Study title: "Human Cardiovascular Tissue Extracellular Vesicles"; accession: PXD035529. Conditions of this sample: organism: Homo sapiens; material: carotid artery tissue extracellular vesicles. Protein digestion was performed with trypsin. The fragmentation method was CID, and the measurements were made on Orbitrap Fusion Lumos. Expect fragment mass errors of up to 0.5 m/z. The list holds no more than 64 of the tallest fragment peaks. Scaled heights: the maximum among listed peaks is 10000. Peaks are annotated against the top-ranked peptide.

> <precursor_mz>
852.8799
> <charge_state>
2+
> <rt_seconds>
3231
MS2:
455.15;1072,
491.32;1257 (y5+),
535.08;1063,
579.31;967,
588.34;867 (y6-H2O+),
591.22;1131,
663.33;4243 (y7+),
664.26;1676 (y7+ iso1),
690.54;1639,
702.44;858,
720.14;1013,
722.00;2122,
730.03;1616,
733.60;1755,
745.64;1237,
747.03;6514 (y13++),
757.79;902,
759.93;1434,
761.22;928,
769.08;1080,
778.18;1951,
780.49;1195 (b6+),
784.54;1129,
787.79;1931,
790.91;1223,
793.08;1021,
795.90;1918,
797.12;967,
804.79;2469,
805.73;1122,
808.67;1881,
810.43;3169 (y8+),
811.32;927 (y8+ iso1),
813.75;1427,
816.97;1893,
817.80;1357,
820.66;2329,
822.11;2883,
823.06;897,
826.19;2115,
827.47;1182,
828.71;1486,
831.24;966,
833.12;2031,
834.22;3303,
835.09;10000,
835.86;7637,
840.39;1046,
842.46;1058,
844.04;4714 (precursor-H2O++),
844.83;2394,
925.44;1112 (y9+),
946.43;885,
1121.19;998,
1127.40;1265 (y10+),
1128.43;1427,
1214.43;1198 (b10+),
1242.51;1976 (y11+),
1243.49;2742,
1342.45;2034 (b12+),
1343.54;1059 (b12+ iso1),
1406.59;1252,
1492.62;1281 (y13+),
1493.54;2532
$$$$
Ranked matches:
1) IVSYDW(ox)DFGDGATSR [90%]
PTMs: oxidation on W6 | Mass error: +1.5 ppm | Explained intensity: 28% | Backbone bonds with an ion: 8 of 14 | Protein: Collagenase ColG (colG, Q9X721) | Organism: Hathewaya histolytica | Precursor neutral mass: 1703.745 Da